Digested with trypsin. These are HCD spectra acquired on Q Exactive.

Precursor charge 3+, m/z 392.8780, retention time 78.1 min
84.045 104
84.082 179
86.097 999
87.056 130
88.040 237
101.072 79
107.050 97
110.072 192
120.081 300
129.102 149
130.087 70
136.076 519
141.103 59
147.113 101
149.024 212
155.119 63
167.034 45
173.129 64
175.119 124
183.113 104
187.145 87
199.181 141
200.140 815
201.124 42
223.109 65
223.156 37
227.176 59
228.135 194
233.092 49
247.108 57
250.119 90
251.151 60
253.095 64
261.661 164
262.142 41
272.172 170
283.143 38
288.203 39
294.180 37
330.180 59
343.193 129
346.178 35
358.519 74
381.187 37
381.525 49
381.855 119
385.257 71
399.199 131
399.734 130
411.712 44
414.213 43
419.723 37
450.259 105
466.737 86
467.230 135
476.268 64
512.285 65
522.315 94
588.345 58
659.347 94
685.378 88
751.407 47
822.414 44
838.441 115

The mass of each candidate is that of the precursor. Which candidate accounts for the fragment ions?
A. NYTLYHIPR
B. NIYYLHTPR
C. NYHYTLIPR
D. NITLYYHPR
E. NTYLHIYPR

A, sequence NYTLYHIPR. Totals of matched b and y ions: 9 for A, 3 for B, 4 for C, 3 for D and 5 for E.

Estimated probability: 0.99
Assigned peaks:
immonium L/I: 86.097
immonium Y: 136.076
immonium H: 110.072
y2: 272.172
y4(2+): 261.661
y6(2+): 399.734
a1: 87.056
y5(2+): 343.193
y1: 175.119
y7(2+): 450.259
y4: 522.315
a2: 250.119
y5: 685.378
y3: 385.257
internal LYH: 414.213
Likely also present: NLQYFIHDK (3+), giving y1 147.113, b2 228.135, y2 262.142, y3 399.199, y4 512.285, y5 659.347, y6 822.414